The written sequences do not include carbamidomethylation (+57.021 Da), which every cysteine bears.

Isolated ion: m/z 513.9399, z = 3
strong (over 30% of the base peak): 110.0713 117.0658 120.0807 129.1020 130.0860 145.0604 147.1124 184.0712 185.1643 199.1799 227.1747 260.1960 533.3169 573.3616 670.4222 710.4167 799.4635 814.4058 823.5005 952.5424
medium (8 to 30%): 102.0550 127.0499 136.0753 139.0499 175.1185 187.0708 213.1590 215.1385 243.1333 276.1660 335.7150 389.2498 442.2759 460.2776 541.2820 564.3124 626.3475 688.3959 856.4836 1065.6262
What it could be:
1. GSGSGELEIHLAEIK (99%)
Modified residues: none
Formula: C66H110N18O24
Mass error: +2.5 ppm
Intensity explained: 54%
Bonds covered: 10 of 14
Neutral mass: 1538.798 Da
Fragment ions: 102.0550 imm. E, 110.0713 imm. H, 117.0658 a2, 127.0499 b2-H2O, 129.1020 y1-H2O, 130.0860 y1-NH3, 145.0604 b2, 147.1124 y1, 184.0712 b3-H2O, 187.0708 internal GE, 215.1385 internal EL-CO, 243.1333 internal EL, 260.1960 y2, 460.2776 y4, 533.3169 y9²⁺, 573.3616 y5, 626.3475 y11²⁺, 710.4167 y6, 823.5005 y7, 952.5424 y8, 1065.6262 y9

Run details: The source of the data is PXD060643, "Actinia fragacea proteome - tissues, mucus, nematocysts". Sample from Actinia fragacea. SDT lysis with sonication (tissues homogenised), FASP with trypsin digestion, C18 desalting; nano-LC-MS/MS on PepMap C18 column, Q Exactive HF, positive mode, data-dependent top-15 acquisition. Sample details: material: nematocysts; extract: SDT buffer protein extract, trypsin digest. Protein cleavage by trypsin. Measured on Q Exactive HF.